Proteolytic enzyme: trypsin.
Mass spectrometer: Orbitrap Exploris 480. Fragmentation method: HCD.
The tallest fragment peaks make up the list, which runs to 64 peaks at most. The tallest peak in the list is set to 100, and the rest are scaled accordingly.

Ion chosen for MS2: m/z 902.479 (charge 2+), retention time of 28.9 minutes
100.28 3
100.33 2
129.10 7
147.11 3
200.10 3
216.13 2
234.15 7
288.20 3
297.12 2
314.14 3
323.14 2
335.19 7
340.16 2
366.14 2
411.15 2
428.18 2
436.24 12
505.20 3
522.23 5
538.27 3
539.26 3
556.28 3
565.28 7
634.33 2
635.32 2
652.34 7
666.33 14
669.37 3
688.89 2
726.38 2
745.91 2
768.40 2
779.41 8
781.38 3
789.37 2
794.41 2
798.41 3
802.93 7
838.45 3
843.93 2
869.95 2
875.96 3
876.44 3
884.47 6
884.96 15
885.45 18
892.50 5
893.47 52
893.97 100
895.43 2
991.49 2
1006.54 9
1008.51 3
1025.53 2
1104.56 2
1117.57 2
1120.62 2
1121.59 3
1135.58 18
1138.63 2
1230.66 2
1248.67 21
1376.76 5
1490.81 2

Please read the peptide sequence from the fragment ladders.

For precursor m/z 902.479 and charge 2+: neutral mass 1802.943 Da.

y ladder from the C-terminus, baseline water + proton = 19.018:
y1 147.11: +128.09 = K
y2 234.15: +87.04 = S
y3 335.19: +101.04 = T
y4 436.24: +101.05 = T
y5 565.28: +129.04 = E
y6 666.33: +101.05 = T
y7 779.41: +113.08 = L/I
y8 892.50: +113.09 = L/I
y9 1006.54: +114.04 = N
y10 1135.58: +129.04 = E
y11 1248.67: +113.09 = L/I
y12 1376.76: +128.09 = K
y13 1490.81: +114.05 = N
Mass difference, last y ion to MH+: 313.14 = a gap, left open

From the N-terminus, the b series, with one proton (1.007) as its origin:
b2 200.10: +199.09 = tentatively A + Q, order unknown
b3 314.14: +114.04 = N
b4 428.18: +114.04 = N
b5 556.28: +128.10 = K
b6 669.37: +113.09 = L/I
b7 798.41: +129.04 = E
b9 1025.53: +227.12 = tentatively A + R, or L/I + N, or Q + V, order unknown
b10 1138.63: +113.10 = L/I

So far the sequence reads (199.09 Da)NNKLENLLTETTSK, with masses in place of the unread parts. Leu and Ile weigh the same, so both are written L.

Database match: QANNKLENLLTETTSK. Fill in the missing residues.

199.09 = QA (calculated 199.096)
Its calculated mass is 1802.937 Da, and the precursor gives 1802.943.

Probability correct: 0.99
Marked peaks: {"147.11": "y1", "234.15": "y2", "335.19": "y3", "436.24": "y4", "565.28": "y5", "666.33": "y6", "779.41": "y7", "892.50": "y8", "1006.54": "y9", "1135.58": "y10", "1248.67": "y11", "1376.76": "y12", "688.89": "y12++", "1490.81": "y13", "745.91": "y13++", "802.93": "y14++", "838.45": "y15++", "200.10": "b2", "314.14": "b3", "428.18": "b4", "556.28": "b5", "669.37": "b6", "798.41": "b7", "1025.53": "b9", "1138.63": "b10", "129.10": "y1-H2O", "216.13": "y2-H2O", "1117.57": "y10-H2O", "1230.66": "y11-H2O", "794.41": "y14-NH3++", "297.12": "b3-NH3", "538.27": "b5-H2O", "539.26": "b5-NH3", "652.34": "b6-NH3", "781.38": "b7-NH3", "895.43": "b8-NH3", "1008.51": "b9-NH3", "1120.62": "b10-H2O", "1121.59": "b10-NH3", "726.38": "b13-H2O++", "893.47": "precursor-H2O++", "893.97": "precursor-NH3++"}